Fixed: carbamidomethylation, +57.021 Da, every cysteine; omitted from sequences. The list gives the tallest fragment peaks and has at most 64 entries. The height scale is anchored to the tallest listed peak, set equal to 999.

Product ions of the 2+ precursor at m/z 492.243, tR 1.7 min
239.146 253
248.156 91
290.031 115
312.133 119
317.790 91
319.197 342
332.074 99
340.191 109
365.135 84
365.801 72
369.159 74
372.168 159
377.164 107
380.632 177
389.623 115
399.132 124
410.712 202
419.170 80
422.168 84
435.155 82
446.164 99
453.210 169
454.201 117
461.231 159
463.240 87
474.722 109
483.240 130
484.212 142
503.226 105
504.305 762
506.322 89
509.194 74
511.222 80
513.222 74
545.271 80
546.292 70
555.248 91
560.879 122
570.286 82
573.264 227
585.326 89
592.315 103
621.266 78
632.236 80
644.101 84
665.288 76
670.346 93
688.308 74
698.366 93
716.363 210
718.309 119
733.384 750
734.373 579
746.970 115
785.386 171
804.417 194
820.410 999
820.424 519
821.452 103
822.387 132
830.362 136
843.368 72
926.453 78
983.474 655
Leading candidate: YSNDGKATK
Estimated confidence: high
Elemental formula: C41H66N12O16; Calculated monoisotopic mass: 982.4720 Da; Source protein: Outer membrane protein (CCNA_03609, A0A0H3CCM9); Location: 320-328; Species: Caulobacter vibrioides; Neutral mass: 982.471 Da; Order not shown by the fragments: N3-D4, G5-K6, T8-K9
Fragment ions: 248.156 = y2, 319.197 = y3, 410.712 = y8(2+), 483.240 = precursor-18(2+), 504.305 = y5, 665.288 = b6, 716.363 = y7-17, 718.309 = b7-18, 733.384 = y7, 820.410 = y8, 983.474 = precursor

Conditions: Sample source (organism): Caulobacter vibrioides NA1000. Sample conditions: strain: NA1000; material: whole cells. The protease used was trypsin. Instrument for these spectra: timsTOF Pro.